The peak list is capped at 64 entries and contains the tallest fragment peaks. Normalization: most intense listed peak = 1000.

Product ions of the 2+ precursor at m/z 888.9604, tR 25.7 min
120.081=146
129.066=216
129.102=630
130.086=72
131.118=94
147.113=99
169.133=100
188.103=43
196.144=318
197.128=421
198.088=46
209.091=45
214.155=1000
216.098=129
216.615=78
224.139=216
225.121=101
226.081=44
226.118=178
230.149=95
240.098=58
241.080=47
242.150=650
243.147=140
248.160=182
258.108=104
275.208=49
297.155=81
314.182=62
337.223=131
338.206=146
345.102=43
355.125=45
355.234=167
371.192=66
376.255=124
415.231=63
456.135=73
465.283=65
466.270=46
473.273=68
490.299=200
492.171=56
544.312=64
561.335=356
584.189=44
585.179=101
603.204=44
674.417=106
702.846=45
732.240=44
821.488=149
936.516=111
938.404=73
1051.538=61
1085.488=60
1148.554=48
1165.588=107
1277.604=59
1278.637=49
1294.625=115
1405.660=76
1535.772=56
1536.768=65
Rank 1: QILQENDDFIANKTK
Est. probability: 99%
Chemical formula: C77H125N21O27
Matched intensity: 72%
Backbone bonds with an ion: 13 of 14
From protein: Triosephosphate isomerase (AA0117_g3524, A0A177D4S7)
Position in protein: 99-113
Order taken from the database: Q1-I2
Assignments:
ion	m/z
immonium F	120.081
y1-H2O	129.102
y1-NH3	130.086
y1	147.113
a2	214.155
b2-H2O	224.139
b2-NH3	225.121
y2-H2O	230.149
int. QE-H2O	240.098
b2	242.150
int. NK	243.147
y2	248.160
int. QE	258.108
int. ANK	314.182
b3-H2O	337.223
b3-NH3	338.206
int. NDD	345.102
b3	355.234
int. LQE	371.192
y3	376.255
int. ANKT	415.231
b4-H2O	465.283
b4-NH3	466.270
y4-NH3	473.273
y4	490.299
int. NDDF	492.171
y5-NH3	544.312
y5	561.335
y6	674.417
y12-H2O^2	702.846
y7	821.488
y8	936.516
y9	1051.538
b9-H2O	1085.488
y10-NH3	1148.554
y10	1165.588
y11-NH3	1277.604
y11	1294.625
y12-NH3	1405.660
y13	1535.772
y13+i	1536.768

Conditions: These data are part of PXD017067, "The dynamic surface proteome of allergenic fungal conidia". Experimental condition: organism: Alternaria alternata; material: resting conidia. The proteins underwent trypsin digestion. Mass spectrometer used: Q Exactive.